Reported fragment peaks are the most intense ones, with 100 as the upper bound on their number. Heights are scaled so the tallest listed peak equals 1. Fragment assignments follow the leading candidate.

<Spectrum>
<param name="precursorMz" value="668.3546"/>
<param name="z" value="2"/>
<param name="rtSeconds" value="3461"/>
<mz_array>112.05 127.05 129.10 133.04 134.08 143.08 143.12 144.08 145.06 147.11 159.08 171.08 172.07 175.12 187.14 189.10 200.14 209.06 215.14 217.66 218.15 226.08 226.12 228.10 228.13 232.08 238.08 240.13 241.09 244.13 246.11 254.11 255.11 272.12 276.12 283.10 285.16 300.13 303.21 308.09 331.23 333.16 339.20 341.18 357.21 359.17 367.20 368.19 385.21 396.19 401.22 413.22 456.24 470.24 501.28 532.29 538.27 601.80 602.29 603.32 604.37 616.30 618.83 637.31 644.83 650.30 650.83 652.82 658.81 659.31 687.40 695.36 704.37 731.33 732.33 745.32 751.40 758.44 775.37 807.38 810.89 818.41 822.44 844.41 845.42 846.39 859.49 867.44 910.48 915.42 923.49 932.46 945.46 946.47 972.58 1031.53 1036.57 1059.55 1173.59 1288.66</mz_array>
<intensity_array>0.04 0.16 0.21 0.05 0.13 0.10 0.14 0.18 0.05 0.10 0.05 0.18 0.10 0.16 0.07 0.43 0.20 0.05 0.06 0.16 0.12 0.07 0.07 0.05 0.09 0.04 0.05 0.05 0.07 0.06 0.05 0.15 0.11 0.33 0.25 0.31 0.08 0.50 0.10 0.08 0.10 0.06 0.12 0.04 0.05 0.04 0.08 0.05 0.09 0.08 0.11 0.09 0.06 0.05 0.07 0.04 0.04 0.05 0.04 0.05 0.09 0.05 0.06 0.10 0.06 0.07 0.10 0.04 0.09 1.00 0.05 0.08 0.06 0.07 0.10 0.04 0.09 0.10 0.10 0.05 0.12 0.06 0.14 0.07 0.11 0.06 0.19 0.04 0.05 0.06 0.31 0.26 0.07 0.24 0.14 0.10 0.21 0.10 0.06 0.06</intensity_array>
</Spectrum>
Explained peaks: 147.11 y1 +K, 218.15 y2 +A, 331.23 y3 +L, 604.37 y6 +SSV, 751.40 y7 +M[Oxidation], 822.44 y8 +A, 923.49 y9 +T, 1036.57 y10 +L, 172.07 b1 +[Carbamidomethyl]-N, 300.13 b2 +Q, 413.22 b3 +L, 732.33 b6 +TAM[Oxidation], 129.10 y1-18, 200.14 y2-18, 687.40 y7-64, 367.20 y7-18(2+), 758.44 y8-64, 859.49 y9-64, 283.10 b2-17, 396.19 b3-17, 144.08 a1
Call: [Carbamidomethyl]-NQLTAM[Oxidation]SSVLAK
How sure: leaning, 80%
Next best: none

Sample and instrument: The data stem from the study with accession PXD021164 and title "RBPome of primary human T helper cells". Sample species: Homo sapiens. Recorded for this sample: material: CD4+ T helper cells (TH0 culture); treatment: UV crosslinking; extract: oligo-dT RNA interactome capture eluate, RNase treated. The protease here was trypsin. Spectra were acquired by HCD fragmentation; the instrument was Q Exactive HF.